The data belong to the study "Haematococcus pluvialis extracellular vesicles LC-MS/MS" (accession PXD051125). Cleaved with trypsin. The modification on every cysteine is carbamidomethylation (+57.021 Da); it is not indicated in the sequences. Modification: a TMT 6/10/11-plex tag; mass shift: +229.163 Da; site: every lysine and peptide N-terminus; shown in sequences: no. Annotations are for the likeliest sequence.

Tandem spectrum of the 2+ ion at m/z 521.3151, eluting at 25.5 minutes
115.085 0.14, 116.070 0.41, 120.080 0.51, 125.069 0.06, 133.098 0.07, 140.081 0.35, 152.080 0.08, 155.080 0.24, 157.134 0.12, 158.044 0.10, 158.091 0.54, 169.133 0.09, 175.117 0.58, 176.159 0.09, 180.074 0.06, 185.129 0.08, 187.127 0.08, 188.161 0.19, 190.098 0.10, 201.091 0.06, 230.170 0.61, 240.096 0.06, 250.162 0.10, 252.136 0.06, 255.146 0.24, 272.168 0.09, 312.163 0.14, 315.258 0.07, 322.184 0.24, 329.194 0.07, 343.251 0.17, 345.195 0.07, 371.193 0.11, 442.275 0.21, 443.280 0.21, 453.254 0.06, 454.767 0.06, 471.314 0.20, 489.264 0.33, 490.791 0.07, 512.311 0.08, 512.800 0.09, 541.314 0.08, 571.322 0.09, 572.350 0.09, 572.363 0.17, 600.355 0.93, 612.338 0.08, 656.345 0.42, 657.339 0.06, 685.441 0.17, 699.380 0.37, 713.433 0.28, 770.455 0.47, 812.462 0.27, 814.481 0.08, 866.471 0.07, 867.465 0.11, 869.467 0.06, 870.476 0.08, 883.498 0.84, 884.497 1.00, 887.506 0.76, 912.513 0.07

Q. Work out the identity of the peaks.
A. {"y_1-NH3+": 158.091, "y_1+": 175.117, "intact tag": 230.170, "y_2-NH3+": 255.146, "y_2+": 272.168, "y_3-NH3+": 312.163, "a_1+": 315.258, "y_3+": 329.194, "b_1+": 343.251, "int. QEL": 371.193, "y_4+": 442.275, "b_2+": 471.314, "precursor-H2O++": 512.311, "precursor-NH3++": 512.800, "y_5+": 571.322, "a_3+": 572.363, "b_3+": 600.355, "a_4+": 685.441, "y_6+": 699.380, "b_4+": 713.433, "b_5+": 770.455}

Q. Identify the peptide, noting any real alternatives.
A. {"LQELGPR": 0.98}

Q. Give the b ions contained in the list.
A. b1, b2, b3, b4 and b5.

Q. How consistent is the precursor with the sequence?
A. Theoretical m/z = 521.3163, thus error = -2.4 ppm.